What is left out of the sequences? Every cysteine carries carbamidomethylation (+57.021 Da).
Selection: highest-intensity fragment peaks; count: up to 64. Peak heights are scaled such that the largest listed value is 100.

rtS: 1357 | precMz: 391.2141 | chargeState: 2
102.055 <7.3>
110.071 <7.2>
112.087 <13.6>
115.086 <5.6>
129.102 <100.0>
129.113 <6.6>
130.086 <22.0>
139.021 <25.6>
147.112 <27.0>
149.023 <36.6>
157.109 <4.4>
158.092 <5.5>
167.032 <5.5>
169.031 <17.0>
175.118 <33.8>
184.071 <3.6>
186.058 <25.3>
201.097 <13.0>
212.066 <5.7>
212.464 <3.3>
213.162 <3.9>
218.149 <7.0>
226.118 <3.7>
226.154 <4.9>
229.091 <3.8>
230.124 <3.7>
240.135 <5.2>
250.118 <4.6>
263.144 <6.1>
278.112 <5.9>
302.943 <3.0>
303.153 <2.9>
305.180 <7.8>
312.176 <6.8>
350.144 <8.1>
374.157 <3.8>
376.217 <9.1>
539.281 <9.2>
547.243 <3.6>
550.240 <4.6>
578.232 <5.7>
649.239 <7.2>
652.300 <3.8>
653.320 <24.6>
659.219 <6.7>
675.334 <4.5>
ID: KNYASAK
Confidence: 99%
Chemical formula: C34H56N10O11; Theoretical neutral mass: 780.4130 Da; Precursor mass error: +0.8 ppm; Bonds covered: 6 of 6; Protein match: Nucleolar protein 58 (NOP58, Q9Y2X3); Stretches of unproven order: none
Interpreted peaks: y1-18 = 129.10, y1-17 = 130.09, y1 = 147.11, y2 = 218.15, b2-17 = 226.12, y3 = 305.18, y4 = 376.22, y5 = 539.28, b5-17 = 547.24, y6 = 653.32

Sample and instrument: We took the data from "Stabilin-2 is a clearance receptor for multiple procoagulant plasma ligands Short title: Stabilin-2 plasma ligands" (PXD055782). The sample was obtained from Homo sapiens. Sample details: material: cultured cells incubated with human plasma; treatment: human plasma and biotin (TurboID proximity labeling); extract: streptavidin pull-down of biotinylated proteins. Cleavage enzyme: trypsin. Fragment spectra were generated by HCD and measured on Q Exactive.